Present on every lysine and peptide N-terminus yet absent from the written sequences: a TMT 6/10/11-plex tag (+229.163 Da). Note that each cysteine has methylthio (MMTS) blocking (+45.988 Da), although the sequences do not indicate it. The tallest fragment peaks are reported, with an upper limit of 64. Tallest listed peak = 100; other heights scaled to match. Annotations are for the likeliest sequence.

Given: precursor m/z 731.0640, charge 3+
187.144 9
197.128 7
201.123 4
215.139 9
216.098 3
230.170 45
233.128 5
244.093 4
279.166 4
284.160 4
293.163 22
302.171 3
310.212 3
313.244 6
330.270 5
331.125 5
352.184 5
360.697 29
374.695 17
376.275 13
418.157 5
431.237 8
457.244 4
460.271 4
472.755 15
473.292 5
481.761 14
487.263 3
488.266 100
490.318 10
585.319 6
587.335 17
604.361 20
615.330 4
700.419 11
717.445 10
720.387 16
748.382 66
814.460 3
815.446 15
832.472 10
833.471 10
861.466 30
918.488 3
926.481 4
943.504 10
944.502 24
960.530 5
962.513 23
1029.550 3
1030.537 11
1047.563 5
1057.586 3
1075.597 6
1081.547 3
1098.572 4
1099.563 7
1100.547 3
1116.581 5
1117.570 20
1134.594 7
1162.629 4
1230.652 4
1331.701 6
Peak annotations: nothing assigned
ID: unassigned

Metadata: Source species: Mus musculus. Sample conditions: strain: C57BL/6J; material: quadriceps muscle; extract: TiO2 phosphopeptide enrichment (acetyl-lysine flow-through); sex: female; mixed groups: young, aged, aged + Corylin, pooled reference. The proteins underwent trypsin digestion. Instrument: Orbitrap Fusion Lumos.